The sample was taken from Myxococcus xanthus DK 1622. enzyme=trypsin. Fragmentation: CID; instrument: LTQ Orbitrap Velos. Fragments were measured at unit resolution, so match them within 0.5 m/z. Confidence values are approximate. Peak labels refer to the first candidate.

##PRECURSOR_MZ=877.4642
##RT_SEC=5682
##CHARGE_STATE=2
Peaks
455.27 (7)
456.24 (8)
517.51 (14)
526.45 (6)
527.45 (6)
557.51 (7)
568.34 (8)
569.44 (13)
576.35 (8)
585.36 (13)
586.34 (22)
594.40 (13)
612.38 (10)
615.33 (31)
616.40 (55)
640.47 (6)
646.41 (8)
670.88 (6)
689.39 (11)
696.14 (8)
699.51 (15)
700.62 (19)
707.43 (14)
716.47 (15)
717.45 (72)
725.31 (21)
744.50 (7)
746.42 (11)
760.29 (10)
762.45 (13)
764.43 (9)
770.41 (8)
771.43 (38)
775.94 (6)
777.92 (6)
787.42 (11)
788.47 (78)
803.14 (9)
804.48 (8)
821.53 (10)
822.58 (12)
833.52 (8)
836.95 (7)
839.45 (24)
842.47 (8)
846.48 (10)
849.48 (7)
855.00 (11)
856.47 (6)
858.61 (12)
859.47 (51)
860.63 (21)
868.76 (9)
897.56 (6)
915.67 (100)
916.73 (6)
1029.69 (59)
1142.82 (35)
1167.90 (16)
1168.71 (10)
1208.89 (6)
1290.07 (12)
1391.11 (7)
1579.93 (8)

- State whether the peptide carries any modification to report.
  Modifications to report: none.

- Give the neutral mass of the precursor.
  Using (m/z − 1.00728) × 2, the mass is 1752.914 Da.

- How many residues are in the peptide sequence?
  Its length is 15 residues.

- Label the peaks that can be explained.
  y4 517.51 | y6 +SL 717.45 | y8 +PT 915.67 | y9 +N 1029.69 | y10 +L 1142.82 | y11 +F 1290.07 | y12 +T 1391.11 | y12++ 696.14 | b5 612.38 | b6 +L 725.31 | b7 +N 839.45 | b14 1579.93 | y6-H2O 699.51 | y6-NH3 700.62 | y8-H2O 897.56 | b5-H2O 594.40 | b6-H2O 707.43 | b7-H2O 821.53 | b7-NH3 822.58 | precursor-H2O++ 868.76 | y8 M+1 916.73

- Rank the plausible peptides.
  - DFTTFLNPTSLQTLR [firm]

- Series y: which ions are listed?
  y4, y6, y8, y9, y10, y11 and y12.